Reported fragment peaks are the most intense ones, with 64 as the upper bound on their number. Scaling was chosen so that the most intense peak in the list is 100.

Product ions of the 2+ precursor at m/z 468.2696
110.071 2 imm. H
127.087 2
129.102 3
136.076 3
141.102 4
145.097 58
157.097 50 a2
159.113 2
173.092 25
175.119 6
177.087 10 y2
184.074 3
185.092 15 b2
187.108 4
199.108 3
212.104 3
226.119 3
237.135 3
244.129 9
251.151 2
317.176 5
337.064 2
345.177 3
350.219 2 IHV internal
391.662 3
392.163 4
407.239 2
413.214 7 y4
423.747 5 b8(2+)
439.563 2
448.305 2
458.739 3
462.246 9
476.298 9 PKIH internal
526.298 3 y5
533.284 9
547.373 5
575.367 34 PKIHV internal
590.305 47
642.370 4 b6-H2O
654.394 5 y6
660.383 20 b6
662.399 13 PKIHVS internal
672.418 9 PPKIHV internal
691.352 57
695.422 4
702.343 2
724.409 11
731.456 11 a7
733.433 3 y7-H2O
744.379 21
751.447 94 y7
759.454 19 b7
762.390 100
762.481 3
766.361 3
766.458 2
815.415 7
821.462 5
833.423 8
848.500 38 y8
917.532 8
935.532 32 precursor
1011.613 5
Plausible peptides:
  SPPKIHVSA (0.99)
Modifications: none; Formula: C42H70N12O12; Theoretical neutral mass: 934.5236 Da; Taxon: Homo sapiens

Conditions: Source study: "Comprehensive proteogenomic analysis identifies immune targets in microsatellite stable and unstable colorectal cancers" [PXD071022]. The sample derives from Homo sapiens. Sample conditions: material: primary tumor tissue (colon); clinical group: colorectal adenocarcinoma; extract: HLA class I peptides (W6/32 immunoprecipitation). Data were acquired on peptides that had not been treated with a protease. The data come from Orbitrap Ascend.